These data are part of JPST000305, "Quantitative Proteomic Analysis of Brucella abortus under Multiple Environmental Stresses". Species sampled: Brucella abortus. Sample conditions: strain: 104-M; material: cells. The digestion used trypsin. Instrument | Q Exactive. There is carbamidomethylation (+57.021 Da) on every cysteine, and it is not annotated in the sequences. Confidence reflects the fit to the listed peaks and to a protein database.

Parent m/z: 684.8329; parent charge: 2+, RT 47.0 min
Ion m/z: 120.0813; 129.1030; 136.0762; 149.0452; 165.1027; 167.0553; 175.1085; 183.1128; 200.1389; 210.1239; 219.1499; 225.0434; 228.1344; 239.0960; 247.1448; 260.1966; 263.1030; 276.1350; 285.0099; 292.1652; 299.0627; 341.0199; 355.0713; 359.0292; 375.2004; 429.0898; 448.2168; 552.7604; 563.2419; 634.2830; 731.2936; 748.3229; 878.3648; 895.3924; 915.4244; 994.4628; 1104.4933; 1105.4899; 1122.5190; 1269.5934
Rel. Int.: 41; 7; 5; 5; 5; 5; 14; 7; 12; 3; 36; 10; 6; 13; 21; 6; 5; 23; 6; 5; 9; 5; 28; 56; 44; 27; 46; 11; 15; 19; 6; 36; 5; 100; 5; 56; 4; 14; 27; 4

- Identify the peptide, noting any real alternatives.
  {"VFQVFNADGSER": 0.99}

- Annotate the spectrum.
  imm(F): 120.0813
internal QV-CO: 200.1389
a2: 219.1499
internal QV: 228.1344
b2: 247.1448
internal FQ: 276.1350
b3: 375.2004
y4: 448.2168
y10-H2O²⁺: 552.7604
y5: 563.2419
y6: 634.2830
y7-NH3: 731.2936
y7: 748.3229
y8-NH3: 878.3648
y8: 895.3924
y9: 994.4628
y10-NH3: 1105.4899
y10: 1122.5190
y11: 1269.5934

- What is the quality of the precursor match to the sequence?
  m/z (calc) = 684.8308; error = +3.1 ppm.

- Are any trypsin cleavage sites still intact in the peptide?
  It has none.

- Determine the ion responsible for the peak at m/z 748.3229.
  The signal at m/z 748.3229 corresponds to y7, namely the last 7 residues (NADGSER), charge 1+.